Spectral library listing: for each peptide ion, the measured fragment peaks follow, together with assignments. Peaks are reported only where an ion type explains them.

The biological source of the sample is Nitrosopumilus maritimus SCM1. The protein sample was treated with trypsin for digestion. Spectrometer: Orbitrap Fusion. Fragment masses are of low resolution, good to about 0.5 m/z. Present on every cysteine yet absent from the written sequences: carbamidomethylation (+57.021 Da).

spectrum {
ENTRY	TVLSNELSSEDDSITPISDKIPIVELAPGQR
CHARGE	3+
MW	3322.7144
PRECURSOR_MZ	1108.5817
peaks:
m/z: 173.16 intensity: 28.34 assignment: a2
m/z: 201.12 intensity: 46.09 assignment: b2
m/z: 314.23 intensity: 15.43 assignment: b3
m/z: 457.33 intensity: 33.15 assignment: y4
m/z: 626.37 intensity: 13.70 assignment: b6-H2O
m/z: 627.35 intensity: 14.75 assignment: b6-NH3
m/z: 641.45 intensity: 13.11 assignment: y6
m/z: 644.39 intensity: 19.70 assignment: b6
m/z: 867.07 intensity: 32.71 assignment: y16++
m/z: 869.54 intensity: 14.32 assignment: y8
m/z: 917.56 intensity: 25.44 assignment: y17++
m/z: 1017.61 intensity: 12.84 assignment: y19++
m/z: 1079.72 intensity: 100.00 assignment: y10
m/z: 1080.67 intensity: 47.22 assignment: y10 isotope
m/z: 1132.66 intensity: 20.67 assignment: y21++
m/z: 1197.23 intensity: 15.38 assignment: y22++
m/z: 1240.69 intensity: 34.45 assignment: y23++
m/z: 1284.20 intensity: 74.27 assignment: y24++
m/z: 1340.78 intensity: 48.07 assignment: y25++
m/z: 1405.29 intensity: 16.30 assignment: y26++
m/z: 1505.84 intensity: 29.54 assignment: y28++ or y14-NH3
m/z: 1733.02 intensity: 15.30 assignment: y16
}
Estimated confidence: 0.99

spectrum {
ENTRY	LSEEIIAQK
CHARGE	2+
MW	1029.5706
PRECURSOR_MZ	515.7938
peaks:
m/z: 129.12 intensity: 32.91 assignment: y1-H2O
m/z: 147.19 intensity: 43.77 assignment: y1
m/z: 173.18 intensity: 55.81 assignment: a2
m/z: 183.15 intensity: 20.69 assignment: b2-H2O
m/z: 201.17 intensity: 53.96 assignment: b2
m/z: 258.17 intensity: 15.56 assignment: y2-NH3
m/z: 275.24 intensity: 15.30 assignment: y2
m/z: 312.23 intensity: 19.24 assignment: b3-H2O
m/z: 346.26 intensity: 68.36 assignment: y3
m/z: 459.31 intensity: 70.65 assignment: y4
m/z: 460.32 intensity: 16.24 assignment: y4 isotope
m/z: 572.43 intensity: 36.84 assignment: y5
m/z: 573.37 intensity: 14.62 assignment: y5 isotope
m/z: 701.46 intensity: 49.46 assignment: y6
m/z: 702.47 intensity: 19.87 assignment: y6 isotope
m/z: 830.50 intensity: 64.65 assignment: y7
m/z: 831.51 intensity: 43.31 assignment: y7 isotope
m/z: 899.52 intensity: 21.81 assignment: y8-H2O
m/z: 917.57 intensity: 100.00 assignment: y8
m/z: 918.51 intensity: 54.54 assignment: y8 isotope
}
Estimated confidence: 0.99

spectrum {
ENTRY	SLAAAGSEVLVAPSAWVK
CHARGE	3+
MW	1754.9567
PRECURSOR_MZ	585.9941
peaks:
m/z: 147.13 intensity: 37.21 assignment: y1
m/z: 173.12 intensity: 72.66 assignment: a2
m/z: 201.09 intensity: 44.53 assignment: b2
m/z: 272.16 intensity: 25.98 assignment: b3
m/z: 343.22 intensity: 19.01 assignment: b4
m/z: 344.23 intensity: 39.11 assignment: y6++ or b8++
m/z: 590.37 intensity: 21.19 assignment: y5
m/z: 669.38 intensity: 24.67 assignment: b8-H2O or y6-H2O
m/z: 687.41 intensity: 100.00 assignment: y6 or b8
m/z: 758.47 intensity: 64.65 assignment: y7
m/z: 759.45 intensity: 27.61 assignment: y7 isotope
m/z: 786.38 intensity: 17.96 assignment: b9
m/z: 857.55 intensity: 45.36 assignment: y8
m/z: 970.62 intensity: 21.20 assignment: y9
}
Estimated confidence: 0.99

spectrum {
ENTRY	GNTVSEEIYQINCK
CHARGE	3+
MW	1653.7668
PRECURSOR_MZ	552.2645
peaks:
m/z: 136.09 intensity: 100.00 assignment: imm(Y)
m/z: 147.09 intensity: 21.08 assignment: y1
m/z: 273.16 intensity: 19.68 assignment: b3
m/z: 307.22 intensity: 26.07 assignment: y2
m/z: 354.18 intensity: 18.20 assignment: b4-H2O
m/z: 421.24 intensity: 51.37 assignment: y3
m/z: 422.23 intensity: 17.79 assignment: y3 isotope
m/z: 534.34 intensity: 83.06 assignment: y4
m/z: 535.33 intensity: 20.36 assignment: y4 isotope
m/z: 645.33 intensity: 40.01 assignment: y5-NH3
m/z: 662.39 intensity: 30.57 assignment: y5
m/z: 699.36 intensity: 27.69 assignment: b7-H2O
m/z: 813.40 intensity: 17.15 assignment: b8-NH3
m/z: 825.47 intensity: 62.45 assignment: y6
m/z: 826.45 intensity: 39.55 assignment: y6 isotope
m/z: 1067.61 intensity: 16.55 assignment: y8
}
Estimated confidence: 0.99